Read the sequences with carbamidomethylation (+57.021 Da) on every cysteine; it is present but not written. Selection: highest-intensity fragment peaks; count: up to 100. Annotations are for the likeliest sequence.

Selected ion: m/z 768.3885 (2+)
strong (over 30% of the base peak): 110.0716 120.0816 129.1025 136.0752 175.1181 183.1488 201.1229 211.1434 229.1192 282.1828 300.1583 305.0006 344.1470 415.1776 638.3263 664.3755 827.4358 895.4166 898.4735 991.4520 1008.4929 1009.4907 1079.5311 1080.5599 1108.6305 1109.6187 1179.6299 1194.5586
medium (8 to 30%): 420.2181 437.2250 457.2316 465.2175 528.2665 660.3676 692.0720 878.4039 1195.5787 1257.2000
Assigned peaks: 229.1192 -> b2; 895.4166 -> y8; 175.1181 -> y1; 120.0816 -> imm F; 638.3263 -> y6; 1194.5586 -> y11; 415.1776 -> DLDA internal; 201.1229 -> a2; 1009.4907 -> y9 13C; 1008.4929 -> y9; 1079.5311 -> y10; 420.2181 -> y4; 528.2665 -> b5; 878.4039 -> y8-NH3; 457.2316 -> b4
Putative IDs:
1. IDLDALQEAFSSAR - very high, 99%
Theoretical neutral mass: 1534.7627 Da; Explained intensity: 42%; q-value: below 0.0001; Protein match: Putative cystathionine beta-lyase (Rv2294, P9WQ83); Residues: 145-158; Order not fixed by the main ion series: I1-D2, Q7-E8, A9-F10, S11-A13

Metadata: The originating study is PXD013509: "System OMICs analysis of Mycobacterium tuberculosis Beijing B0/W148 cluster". The biological material was derived from Mycobacterium tuberculosis. The sample: material: cells; medium: Middlebrook 7H9 with OADC; extract: whole-cell lysate, in-gel trypsin digest. The protease used was trypsin. The peptides were measured on Q Exactive.